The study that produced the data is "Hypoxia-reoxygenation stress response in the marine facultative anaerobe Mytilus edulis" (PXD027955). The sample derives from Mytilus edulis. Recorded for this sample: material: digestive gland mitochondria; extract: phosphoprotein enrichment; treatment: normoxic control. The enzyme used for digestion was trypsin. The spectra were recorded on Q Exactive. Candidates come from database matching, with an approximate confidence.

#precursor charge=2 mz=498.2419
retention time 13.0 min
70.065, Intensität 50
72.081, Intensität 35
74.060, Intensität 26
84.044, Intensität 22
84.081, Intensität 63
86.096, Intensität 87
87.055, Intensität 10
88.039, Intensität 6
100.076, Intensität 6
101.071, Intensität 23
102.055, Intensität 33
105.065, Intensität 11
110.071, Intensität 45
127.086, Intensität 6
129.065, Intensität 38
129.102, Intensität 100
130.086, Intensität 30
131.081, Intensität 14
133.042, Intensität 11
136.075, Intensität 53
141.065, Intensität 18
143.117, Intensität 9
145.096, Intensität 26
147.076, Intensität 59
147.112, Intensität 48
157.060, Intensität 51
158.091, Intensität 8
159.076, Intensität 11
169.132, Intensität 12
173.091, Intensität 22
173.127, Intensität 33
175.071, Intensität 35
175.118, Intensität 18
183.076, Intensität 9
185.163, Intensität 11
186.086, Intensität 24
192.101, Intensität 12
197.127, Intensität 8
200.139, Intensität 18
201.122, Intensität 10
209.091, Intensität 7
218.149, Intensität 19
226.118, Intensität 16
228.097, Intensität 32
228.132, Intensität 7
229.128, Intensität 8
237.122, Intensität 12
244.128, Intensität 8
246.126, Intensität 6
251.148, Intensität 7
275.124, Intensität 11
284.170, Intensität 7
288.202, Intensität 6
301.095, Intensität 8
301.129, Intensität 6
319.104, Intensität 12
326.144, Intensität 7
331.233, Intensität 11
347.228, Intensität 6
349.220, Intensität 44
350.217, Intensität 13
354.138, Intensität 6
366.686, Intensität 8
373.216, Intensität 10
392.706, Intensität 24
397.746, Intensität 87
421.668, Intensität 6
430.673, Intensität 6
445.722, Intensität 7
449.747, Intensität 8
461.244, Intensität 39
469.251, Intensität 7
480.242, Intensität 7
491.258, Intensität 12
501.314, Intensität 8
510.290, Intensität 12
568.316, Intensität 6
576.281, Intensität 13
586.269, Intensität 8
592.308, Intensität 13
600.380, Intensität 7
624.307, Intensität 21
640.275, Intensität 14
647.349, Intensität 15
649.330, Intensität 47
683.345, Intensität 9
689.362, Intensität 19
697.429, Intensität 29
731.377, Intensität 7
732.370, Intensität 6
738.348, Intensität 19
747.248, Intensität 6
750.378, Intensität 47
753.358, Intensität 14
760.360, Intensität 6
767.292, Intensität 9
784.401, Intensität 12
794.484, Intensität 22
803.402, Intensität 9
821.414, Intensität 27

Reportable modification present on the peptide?
Yes. On the peptide: carbamidomethylation on C7.

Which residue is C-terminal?
K (lysine).

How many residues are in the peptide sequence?
Peptide length = 10 residues.

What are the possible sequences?
SSATGTC(cam)IAK (confidence 0.90)

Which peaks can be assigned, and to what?
imm. T = 74.060 | imm. K-NH3 = 84.081 | imm. L/I = 86.096 | y1-H2O+ = 129.102 | y1-NH3+ = 130.086 | imm. C(cam) = 133.042 | a2+ = 147.076 | y1+ = 147.112 | b2-H2O+ = 157.060 | b2+ = 175.071 | y2-H2O+ = 200.139 | y2-NH3+ = 201.122 | y2+ = 218.149 | b3-H2O+ = 228.097 | int. GTC(cam)-H2O = 301.095 | int. GTC(cam) = 319.104 | y3+ = 331.233 | y7-H2O++ = 366.686 | y9-H2O++ = 445.722 | y4+ = 491.258 | y5+ = 592.308 | y6+ = 649.330 | y7-H2O+ = 732.370 | y7+ = 750.378 | y8-H2O+ = 803.402 | y8+ = 821.414

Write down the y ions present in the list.
y1, y2, y3, y4, y5, y6, y7 and y8.

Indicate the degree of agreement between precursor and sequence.
Using the theoretical m/z of 498.2449, one obtains an error of -6.1 ppm.

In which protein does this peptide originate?
TOR1AIP (MEDL_7376, A0A8S3Q991), residues 192 to 201.

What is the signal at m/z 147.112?
m/z 147.112 is y1+: the last residue (K), charge 1+.